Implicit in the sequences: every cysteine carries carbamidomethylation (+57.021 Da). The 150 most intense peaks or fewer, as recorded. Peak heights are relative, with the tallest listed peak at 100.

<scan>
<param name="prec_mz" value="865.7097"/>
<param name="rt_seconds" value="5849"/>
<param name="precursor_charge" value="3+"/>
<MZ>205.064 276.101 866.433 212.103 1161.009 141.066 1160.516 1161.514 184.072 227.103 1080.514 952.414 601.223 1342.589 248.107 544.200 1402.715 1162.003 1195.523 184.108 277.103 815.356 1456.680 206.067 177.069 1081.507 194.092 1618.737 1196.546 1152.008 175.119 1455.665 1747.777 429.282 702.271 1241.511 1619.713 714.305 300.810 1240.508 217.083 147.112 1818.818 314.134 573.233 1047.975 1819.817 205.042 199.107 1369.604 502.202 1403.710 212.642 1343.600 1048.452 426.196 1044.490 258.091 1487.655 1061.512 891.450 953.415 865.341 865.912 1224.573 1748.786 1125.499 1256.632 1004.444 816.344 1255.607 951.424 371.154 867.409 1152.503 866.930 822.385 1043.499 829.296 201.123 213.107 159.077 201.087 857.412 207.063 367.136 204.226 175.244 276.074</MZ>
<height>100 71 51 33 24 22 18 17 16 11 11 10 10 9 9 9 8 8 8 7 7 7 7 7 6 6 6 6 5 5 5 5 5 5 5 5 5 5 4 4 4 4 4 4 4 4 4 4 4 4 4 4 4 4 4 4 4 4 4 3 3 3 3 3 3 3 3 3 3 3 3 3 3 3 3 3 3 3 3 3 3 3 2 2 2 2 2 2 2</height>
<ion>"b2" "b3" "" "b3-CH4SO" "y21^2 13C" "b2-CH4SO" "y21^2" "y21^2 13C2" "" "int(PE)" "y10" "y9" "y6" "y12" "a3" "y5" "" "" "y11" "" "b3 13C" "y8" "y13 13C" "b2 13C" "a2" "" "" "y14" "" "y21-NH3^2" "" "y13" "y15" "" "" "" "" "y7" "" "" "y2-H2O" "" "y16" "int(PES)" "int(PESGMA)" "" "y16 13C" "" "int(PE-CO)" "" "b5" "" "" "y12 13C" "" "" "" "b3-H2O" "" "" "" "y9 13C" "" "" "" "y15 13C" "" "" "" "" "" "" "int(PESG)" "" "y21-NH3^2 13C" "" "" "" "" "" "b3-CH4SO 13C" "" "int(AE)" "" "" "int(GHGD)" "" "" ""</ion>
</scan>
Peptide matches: {"M(+15.99)GAPESGMAEYLFDKHTLGHGDES": "99%"}
Calculated monoisotopic mass: 2594.1054 Da; Mass error: +0.7 ppm; Backbone bonds with an ion: 15 of 23; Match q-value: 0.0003; Order not shown by the fragments: M1-G2, P4-E5, S6-M8, H20-S24

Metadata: The sample derives from Rattus norvegicus. Peptides were produced with trypsin as the protease. Acquisition: HCD on Q Exactive.